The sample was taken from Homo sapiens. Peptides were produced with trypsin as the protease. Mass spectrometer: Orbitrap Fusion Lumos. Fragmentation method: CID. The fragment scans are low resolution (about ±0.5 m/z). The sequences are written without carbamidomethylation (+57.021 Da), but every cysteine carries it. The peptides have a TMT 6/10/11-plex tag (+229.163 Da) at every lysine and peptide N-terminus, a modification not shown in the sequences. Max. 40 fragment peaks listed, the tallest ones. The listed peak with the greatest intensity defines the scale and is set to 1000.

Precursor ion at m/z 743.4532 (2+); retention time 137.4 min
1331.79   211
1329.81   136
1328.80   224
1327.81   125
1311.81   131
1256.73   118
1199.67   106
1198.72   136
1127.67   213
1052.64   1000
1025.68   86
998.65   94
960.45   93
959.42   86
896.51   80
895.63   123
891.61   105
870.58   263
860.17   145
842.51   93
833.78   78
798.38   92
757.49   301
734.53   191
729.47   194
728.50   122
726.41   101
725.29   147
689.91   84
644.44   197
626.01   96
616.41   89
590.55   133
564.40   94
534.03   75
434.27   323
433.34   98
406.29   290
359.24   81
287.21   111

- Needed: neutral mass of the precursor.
  Computed: 1484.892 Da. Method: (m/z − 1.00728) × 2.

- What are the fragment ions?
  359.24 is y(3) | 729.47 is y(6) | 842.51 is y(7) | 1052.64 is y(9) | 287.21 is b(1) | 434.27 is b(2) | 644.44 is b(4) | 757.49 is b(5) | 870.58 is b(6) | 998.65 is b(7) | 1127.67 is b(8) | 1198.72 is b(9) | 1311.81 is b(10) | 406.29 is a(2) | 616.41 is y(5) or a(4) | 734.53 is p-H2O++

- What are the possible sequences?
  1. GFPLLLQEALR (0.99)

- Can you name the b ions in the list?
  b1, b2, b4, b5, b6, b7, b8, b9 and b10.

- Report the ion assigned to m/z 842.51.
  Peak m/z 842.51 -> y(7): the last 7 residues (LLQEALR), charge 1+.

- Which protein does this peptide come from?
  Kinesin-like protein KIFC3 (KIFC3, Q9BVG8), residues 391 to 401.